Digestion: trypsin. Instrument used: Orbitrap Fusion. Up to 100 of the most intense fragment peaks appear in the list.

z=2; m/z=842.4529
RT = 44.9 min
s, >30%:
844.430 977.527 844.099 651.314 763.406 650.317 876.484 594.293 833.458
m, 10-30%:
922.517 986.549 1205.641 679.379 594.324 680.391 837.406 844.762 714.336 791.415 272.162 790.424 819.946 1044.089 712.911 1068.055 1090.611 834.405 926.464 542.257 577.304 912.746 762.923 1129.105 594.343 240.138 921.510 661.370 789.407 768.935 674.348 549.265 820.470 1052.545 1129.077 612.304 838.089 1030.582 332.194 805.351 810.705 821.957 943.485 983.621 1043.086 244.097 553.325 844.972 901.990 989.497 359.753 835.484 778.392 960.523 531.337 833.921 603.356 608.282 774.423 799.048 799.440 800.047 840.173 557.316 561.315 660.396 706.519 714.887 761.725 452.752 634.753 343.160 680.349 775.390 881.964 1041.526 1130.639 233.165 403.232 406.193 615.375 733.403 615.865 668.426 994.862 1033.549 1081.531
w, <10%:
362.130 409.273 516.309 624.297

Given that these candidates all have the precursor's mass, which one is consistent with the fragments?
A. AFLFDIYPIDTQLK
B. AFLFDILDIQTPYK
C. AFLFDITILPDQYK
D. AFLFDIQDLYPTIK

C fits best.

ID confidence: secure
Ion assignments: b3 332.19 | b5 594.29 | y10-18(2+) 594.32 | y5 650.32 | y12(2+) 733.40 | y6 763.41 | b7-18 790.42 | parent-18(2+) 833.46 | y7 876.48 | b8 921.51 | y8 977.53 | y9 1090.61 | y10 1205.64